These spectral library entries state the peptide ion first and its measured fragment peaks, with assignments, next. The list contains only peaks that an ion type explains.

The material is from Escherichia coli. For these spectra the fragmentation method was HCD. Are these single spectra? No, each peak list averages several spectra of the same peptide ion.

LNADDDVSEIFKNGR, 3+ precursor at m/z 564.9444
120.082=352 Imm-F
158.093=239 y_1-NH3
175.120=387 y_1
200.141=244 a_2
211.109=282 b_2-NH3
228.136=542 b_2
346.091=221 int(DDD)
346.186=293 y_3
417.124=200 int(ADDD)
474.285=265 y_4
475.760=292 y_8++
525.294=389 y_9++
582.808=190 y_10++
621.352=642 y_5
640.321=403 y_11++
697.836=272 y_12++
733.355=389 y_13++
790.376=174 y_14++
863.479=275 y_7
950.512=999 y_8
Conf.: 99%

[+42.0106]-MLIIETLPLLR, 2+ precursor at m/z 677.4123
102.056=30 Imm-E
104.054=69 Imm-M
175.120=148 y_1
183.150=39 int(LP-CO)
197.130=23 int(TL-H2O)
199.181=130 int(LI-CO)
211.145=40 int(LP)
215.140=55 int(TL)
227.176=96 int(LI)
243.135=42 int(IE)
271.178=18 y_2-NH3
287.142=999 b_2
288.201=22 y_2
324.229=22 int(LPL)
326.172=27 int(IET-H2O)
344.183=35 int(IET)
400.226=372 b_3
481.316=72 y_4-NH3
498.341=343 y_4
611.426=122 y_5
712.474=307 y_6
823.506=51 y_7-H2O
841.516=533 y_7
936.589=37 y_8-H2O
954.601=752 y_8
1067.686=194 y_9
Conf.: 99%